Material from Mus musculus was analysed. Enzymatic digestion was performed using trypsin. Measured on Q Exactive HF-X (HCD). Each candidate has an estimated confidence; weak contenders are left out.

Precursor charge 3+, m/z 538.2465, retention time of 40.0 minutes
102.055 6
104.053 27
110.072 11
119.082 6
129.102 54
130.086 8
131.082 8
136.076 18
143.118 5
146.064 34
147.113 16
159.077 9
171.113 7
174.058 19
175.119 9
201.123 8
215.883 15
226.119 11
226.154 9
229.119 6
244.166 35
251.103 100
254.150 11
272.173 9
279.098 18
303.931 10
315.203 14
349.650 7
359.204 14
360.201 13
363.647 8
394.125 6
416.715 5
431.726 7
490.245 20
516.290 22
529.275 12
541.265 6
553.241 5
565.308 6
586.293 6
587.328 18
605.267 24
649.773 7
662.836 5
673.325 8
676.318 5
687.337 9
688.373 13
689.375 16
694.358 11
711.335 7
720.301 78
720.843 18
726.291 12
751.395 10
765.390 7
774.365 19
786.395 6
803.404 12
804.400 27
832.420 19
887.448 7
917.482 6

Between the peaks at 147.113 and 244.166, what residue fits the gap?
The gap is 97.053, which matches proline (P), residue mass 97.053.

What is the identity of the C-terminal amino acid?
Lysine, K.

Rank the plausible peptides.
(ac)-MDDKGHLSNEEAPK (confident, 99%)

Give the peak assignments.
immonium E = 102.055 | immonium M = 104.053 | immonium H = 110.072 | y1-H2O+ = 129.102 | y1-NH3+ = 130.086 | a1+ = 146.064 | y1+ = 147.113 | b1+ = 174.058 | y2-H2O+ = 226.154 | y2+ = 244.166 | y3+ = 315.203 | b6++ = 363.647 | y10++ = 541.265 | b11++ = 649.773 | y12++ = 662.836 | y6+ = 687.337 | y13-H2O++ = 711.335 | b6+ = 726.291 | y7+ = 774.365 | y8+ = 887.448

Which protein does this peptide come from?
Death-inducer obliterator 1 (Dido1, Q8C9B9), residues 1 to 14.

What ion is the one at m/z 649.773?
The identity of the m/z 649.773 peak is b11++: the first 11 residues (MDDKGHLSNEE), charge 2+.

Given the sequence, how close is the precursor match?
From the calculated m/z, 538.2472, an error of -1.4 ppm follows.

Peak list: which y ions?
y1, y2, y3, y6, y7, y8, y10 and y12.